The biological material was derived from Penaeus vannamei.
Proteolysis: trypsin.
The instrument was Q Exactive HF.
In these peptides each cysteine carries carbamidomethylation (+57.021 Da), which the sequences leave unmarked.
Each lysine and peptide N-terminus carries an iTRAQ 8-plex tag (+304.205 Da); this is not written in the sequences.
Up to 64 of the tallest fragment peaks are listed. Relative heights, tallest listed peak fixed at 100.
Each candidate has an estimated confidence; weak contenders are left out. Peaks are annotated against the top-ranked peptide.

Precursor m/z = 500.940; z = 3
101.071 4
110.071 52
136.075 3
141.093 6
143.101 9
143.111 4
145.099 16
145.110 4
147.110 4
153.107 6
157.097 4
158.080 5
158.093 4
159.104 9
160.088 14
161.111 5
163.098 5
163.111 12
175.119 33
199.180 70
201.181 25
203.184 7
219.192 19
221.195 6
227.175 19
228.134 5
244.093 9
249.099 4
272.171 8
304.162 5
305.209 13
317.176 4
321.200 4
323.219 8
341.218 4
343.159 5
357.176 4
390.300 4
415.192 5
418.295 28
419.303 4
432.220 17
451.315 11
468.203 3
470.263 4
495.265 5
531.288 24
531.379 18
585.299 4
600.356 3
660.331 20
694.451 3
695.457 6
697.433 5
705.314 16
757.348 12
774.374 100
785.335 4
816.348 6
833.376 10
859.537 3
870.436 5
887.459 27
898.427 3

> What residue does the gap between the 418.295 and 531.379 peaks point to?
The match is leucine or isoleucine (L/I): gap 113.084, residue mass 113.084.

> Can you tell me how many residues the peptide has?
Length: 10 residues.

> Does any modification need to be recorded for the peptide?
No reportable modification.

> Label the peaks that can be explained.
* 175.12 = y(1)
* 705.31 = y(6)
* 833.38 = y(7)
* 418.30 = b(1)
* 531.38 = b(2)
* 158.09 = y(1)-NH3
* 816.35 = y(7)-NH3
* 390.30 = a(1)
* 495.27 = prec-NH3+++
* 101.07 = imm. Q
* 110.07 = imm. H

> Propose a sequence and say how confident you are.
{"ILHQGEENTR": "99%"}

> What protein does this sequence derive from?
Rap guanine nucleotide exchange factor 2 (C7M84_025212, A0A3R7PZ28), residues 446 to 455.

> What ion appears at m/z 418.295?
For m/z 418.295, the assignment is b(1): the first residue (I), charge 1+.

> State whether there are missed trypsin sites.
Zero.

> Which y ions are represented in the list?
y1, y6 and y7.